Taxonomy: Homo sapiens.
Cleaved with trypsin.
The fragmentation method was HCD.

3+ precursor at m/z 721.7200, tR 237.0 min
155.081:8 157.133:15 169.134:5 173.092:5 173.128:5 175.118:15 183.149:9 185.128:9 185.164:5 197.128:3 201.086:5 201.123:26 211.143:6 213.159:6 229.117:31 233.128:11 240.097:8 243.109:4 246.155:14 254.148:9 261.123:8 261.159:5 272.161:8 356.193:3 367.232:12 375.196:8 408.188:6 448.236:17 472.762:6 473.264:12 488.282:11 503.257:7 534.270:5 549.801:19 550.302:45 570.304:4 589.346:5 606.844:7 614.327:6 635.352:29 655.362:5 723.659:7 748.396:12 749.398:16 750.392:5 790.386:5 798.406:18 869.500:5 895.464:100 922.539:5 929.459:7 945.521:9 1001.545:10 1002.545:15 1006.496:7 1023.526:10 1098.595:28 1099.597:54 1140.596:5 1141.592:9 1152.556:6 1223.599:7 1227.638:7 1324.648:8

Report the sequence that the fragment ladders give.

Converting the precursor at m/z 721.7200 (3+) to neutral mass gives 2162.138 Da.

The y series goes from the C-terminus, and its starting value is water plus a proton (19.018):
y1 175.118: +156.100 = R
y2 246.155: +71.037 = A
y3 375.196: +129.041 = E
y4 488.282: +113.086 = L/I
y5 635.352: +147.070 = F
y6 798.406: +163.054 = Y
y7 895.464: +97.058 = P
y8 1023.526: +128.062 = Q
y9 1152.556: +129.030 = E
y10 1223.599: +71.043 = A
y11 1324.648: +101.049 = T
Last y -> MH+ (whole peptide): 838.50 = a gap that this step does not resolve

From a start of one proton (1.007), the b ions read from the N-terminal end:
b2 185.128: +184.121 = a gap, perhaps A + L/I
b3 272.161: +87.033 = S

Between the cleavages of b 272.161 and y 1324.648, by the precursor mass: 567.34 = a gap that this step does not resolve

Result: [gap 184.121]S[gap 567.34]TAEQPYFLEAR, incomplete where a mass is shown. L = Leu or Ile.

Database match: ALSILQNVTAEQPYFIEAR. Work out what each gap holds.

Gap 184.121 -> AL (184.121)
Gap 567.34 -> ILQNV (567.338)
Total: 2162.137 Da calculated, 2162.138 Da from the precursor.

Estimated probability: 99%
Peak assignments: 175.118 (y1); 246.155 (y2); 375.196 (y3); 488.282 (y4); 635.352 (y5); 798.406 (y6); 895.464 (y7); 448.236 (y7++); 1023.526 (y8); 1152.556 (y9); 1223.599 (y10); 1324.648 (y11); 185.128 (b2); 272.161 (b3); 1006.496 (y8-NH3); 503.257 (y8-H2O++); 254.148 (b3-H2O); 367.232 (b4-H2O); 922.539 (b9-H2O); 157.133 (a2); 155.081 (TA-H2O internal); 173.092 (TA internal); 173.128 (LS-CO internal); 201.086 (AE internal); 201.123 (LS internal); 233.128 (PY-CO internal); 243.109 (QN internal); 261.123 (PY internal); 261.159 (FI internal); 356.193 (LQN internal); 408.188 (PYF internal)